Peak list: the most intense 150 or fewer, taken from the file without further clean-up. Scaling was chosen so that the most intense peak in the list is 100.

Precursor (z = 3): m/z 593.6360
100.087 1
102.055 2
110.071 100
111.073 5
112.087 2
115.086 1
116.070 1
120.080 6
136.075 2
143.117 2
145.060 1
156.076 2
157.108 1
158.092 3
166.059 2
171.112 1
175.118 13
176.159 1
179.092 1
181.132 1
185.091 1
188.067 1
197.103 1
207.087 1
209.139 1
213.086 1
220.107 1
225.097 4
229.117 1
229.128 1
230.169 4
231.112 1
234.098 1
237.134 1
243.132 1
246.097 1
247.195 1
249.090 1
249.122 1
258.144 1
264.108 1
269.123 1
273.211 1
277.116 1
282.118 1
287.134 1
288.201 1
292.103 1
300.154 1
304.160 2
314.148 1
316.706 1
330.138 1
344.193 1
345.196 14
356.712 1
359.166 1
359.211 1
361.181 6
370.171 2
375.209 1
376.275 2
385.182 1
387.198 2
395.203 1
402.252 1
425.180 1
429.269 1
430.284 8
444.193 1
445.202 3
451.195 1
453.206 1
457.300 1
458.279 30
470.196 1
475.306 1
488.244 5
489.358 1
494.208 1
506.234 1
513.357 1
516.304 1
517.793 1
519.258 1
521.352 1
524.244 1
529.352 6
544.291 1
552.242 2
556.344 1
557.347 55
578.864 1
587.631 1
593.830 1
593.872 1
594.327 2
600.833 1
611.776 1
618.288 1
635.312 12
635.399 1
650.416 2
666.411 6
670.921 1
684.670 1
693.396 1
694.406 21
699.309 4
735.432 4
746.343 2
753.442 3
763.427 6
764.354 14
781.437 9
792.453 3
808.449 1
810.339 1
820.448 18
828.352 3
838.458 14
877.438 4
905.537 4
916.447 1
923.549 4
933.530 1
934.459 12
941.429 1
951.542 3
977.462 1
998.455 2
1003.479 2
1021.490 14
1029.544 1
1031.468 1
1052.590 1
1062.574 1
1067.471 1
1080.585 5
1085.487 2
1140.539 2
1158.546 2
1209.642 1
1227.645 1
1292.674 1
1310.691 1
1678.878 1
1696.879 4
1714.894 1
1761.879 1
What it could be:
#1 (+229.16)-DIVHSGLEFTM(+15.99)ER (prob. 99%)
Modifications: a TMT 6/10/11-plex tag on the N-terminus and oxidation on M11; Molecular formula: C74[13C]4H124N19[15N]O25S; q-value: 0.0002; Precursor neutral mass: 1777.886 Da
Explained peaks: {"102.055": "imm(E)", "110.071": "imm(H)", "111.073": "imm(H) 13C", "112.087": "imm(R-NH3)", "120.080": "imm(F)", "143.117": "int(GL-CO)", "145.060": "int(SG)", "157.108": "y1-H2O", "158.092": "y1-NH3", "171.112": "int(GL)", "175.118": "y1", "197.103": "int(HS-CO)", "207.087": "int(HS-H2O)", "209.139": "int(VH-CO)", "225.097": "int(HS)", "230.169": "cleaved tag", "231.112": "int(FT-H2O)", "237.134": "int(VH)", "243.132": "int(LE)", "249.090": "int(TM(+15.99))", "249.122": "int(FT)", "258.144": "int(SGL)", "264.108": "int(HSG-H2O)", "277.116": "int(EF)", "282.118": "int(HSG)", "287.134": "y2-NH3", "300.154": "int(GLE)", "304.160": "y2", "345.196": "b1", "387.198": "y3-CH4SO", "395.203": "int(HSGL)", "430.284": "a2", "451.195": "y3", "458.279": "b2", "488.244": "y4-CH4SO", "529.352": "a3", "552.242": "y4", "557.347": "b3", "587.631": "p-H2O+++", "611.776": "y10++", "635.312": "y5-CH4SO", "666.411": "a4", "694.406": "b4", "699.309": "y5", "753.442": "a5", "763.427": "b5-H2O", "764.354": "y6-CH4SO", "781.437": "b5", "810.339": "y6-H2O", "820.448": "b6-H2O", "828.352": "y6", "838.458": "b6", "877.438": "y7-CH4SO", "923.549": "a7", "933.530": "b7-H2O", "934.459": "y8-CH4SO", "941.429": "y7", "951.542": "b7", "998.455": "y8", "1021.490": "y9-CH4SO", "1052.590": "a8", "1062.574": "b8-H2O", "1067.471": "y9-H2O", "1080.585": "b8", "1085.487": "y9", "1158.546": "y10-CH4SO", "1209.642": "b9-H2O", "1227.645": "b9", "1310.691": "b10-H2O"}

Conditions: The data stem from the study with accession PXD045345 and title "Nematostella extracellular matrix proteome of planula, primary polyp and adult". The sample was obtained from Nematostella vectensis. The digesting enzyme was trypsin. Instrument used: Q Exactive.